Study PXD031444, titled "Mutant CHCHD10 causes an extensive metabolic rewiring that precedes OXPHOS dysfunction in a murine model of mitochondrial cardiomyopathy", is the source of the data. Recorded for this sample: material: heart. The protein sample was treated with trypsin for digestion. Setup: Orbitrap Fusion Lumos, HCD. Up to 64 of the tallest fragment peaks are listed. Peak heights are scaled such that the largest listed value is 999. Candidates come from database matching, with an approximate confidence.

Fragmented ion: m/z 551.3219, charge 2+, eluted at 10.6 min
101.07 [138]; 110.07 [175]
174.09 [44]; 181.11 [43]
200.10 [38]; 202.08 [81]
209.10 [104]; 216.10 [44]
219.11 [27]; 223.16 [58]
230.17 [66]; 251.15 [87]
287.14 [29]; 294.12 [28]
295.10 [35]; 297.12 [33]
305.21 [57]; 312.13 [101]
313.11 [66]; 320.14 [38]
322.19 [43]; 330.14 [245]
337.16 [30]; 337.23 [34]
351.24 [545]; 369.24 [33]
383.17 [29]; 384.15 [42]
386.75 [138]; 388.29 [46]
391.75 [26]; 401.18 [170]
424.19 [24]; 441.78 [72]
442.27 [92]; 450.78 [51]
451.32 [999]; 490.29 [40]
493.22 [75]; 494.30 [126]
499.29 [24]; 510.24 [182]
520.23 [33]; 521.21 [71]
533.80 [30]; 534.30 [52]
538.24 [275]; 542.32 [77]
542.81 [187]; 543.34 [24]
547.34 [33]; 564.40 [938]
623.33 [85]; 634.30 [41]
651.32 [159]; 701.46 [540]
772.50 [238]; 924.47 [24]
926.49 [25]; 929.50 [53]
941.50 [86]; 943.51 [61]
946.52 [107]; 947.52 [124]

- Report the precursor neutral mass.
  Applying (m/z − 1.00728) × 2 yields 1100.629 Da.

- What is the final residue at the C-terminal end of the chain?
  K (lysine).

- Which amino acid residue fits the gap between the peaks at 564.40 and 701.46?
  It works out to 137.06, which fits histidine (H) (residue mass 137.06).

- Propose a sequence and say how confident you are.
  {"NSQAHLK(tmtpro)": "almost certain"}

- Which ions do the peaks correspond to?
  101.07 [imm Q], 110.07 [imm H], 174.09 [a2], 181.11 [internal AH-CO], 200.10 [internal QA], 202.08 [b2], 209.10 [internal AH], 216.10 [internal SQ], 223.16 [internal HL-CO], 251.15 [internal HL], 287.14 [internal SQA], 305.21 [whole tag], 312.13 [b3-H2O], 313.11 [b3-NH3], 322.19 [internal AHL], 330.14 [b3], 337.16 [internal QAH], 383.17 [b4-H2O], 384.15 [b4-NH3], 386.75 [y4++], 401.18 [b4], 424.19 [internal SQAH], 442.27 [y5-NH3++], 450.78 [y5++], 451.32 [y1], 494.30 [y6++], 510.24 [a5], 520.23 [b5-H2O], 521.21 [b5-NH3], 538.24 [b5], 542.32 [precursor-H2O++], 542.81 [precursor-NH3++], 564.40 [y2], 623.33 [a6], 634.30 [b6-NH3], 651.32 [b6], 701.46 [y3], 772.50 [y4]

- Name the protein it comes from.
  Myosin-6 (Myh6, Q02566), residues 1647 to 1653 (other genes whose proteins hold it: 1).

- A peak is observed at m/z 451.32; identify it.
  At m/z 451.32 the ion is y1, which denotes the last residue (K), charge 1+.